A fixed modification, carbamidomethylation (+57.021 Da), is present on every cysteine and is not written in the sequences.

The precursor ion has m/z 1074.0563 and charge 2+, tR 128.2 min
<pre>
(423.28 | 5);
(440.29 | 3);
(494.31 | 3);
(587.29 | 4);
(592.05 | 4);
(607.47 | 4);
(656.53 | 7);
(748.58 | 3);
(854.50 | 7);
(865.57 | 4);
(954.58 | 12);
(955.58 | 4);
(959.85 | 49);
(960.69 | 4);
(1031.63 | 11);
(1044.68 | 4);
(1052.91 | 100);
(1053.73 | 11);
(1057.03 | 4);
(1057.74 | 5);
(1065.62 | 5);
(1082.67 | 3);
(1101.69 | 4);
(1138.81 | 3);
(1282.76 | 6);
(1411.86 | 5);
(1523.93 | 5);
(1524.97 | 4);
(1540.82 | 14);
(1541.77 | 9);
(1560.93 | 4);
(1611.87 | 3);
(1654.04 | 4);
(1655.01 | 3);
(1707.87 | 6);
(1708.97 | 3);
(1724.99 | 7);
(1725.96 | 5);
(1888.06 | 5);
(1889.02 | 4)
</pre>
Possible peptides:
1. (carb)-GEPLFPRLEAEEEIAYIK: uncertain
2. (carb)-GEPLFPRIEAEEEIAYIK: uncertain
These differ only by I and L, which have the same mass.
Neutral mass: 2146.098 Da
Peak identities (first sequence): y16++ = 959.85 | b13 = 1540.82 | b13 iso1 = 1541.77 | b15 = 1724.99 | a6 = 656.53 | b11 = 1282.76 | b12 = 1411.86 | b13-NH3 = 1523.93 | b16 = 1888.06 | b15 iso1 = 1725.96 | y3 = 423.28 | b5 = 587.29 | b13-NH3 iso1 = 1524.97 | y5 = 607.47 | y13 = 1560.93 | b14 = 1654.04 | y7 = 865.57 | b16 iso1 = 1889.02 | b14 iso1 = 1655.01 | y4 = 494.31 | b4 = 440.29 | b9 = 1082.67

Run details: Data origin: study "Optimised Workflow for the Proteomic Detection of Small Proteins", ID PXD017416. The sample material stems from Bacillus subtilis subsp. subtilis str. 168. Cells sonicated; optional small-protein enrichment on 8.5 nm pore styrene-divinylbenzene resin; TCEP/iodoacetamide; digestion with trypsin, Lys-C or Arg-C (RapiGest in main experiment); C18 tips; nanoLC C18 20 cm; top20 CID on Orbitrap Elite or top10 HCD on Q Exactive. The sample: strain: 168 trp+; material: cells; extract: Lys-C digest; method: LTQ Orbitrap Elite, CID. Protease for the digest: trypsin. Ions fragmented via CID. The fragment scans are low resolution (about ±0.5 m/z).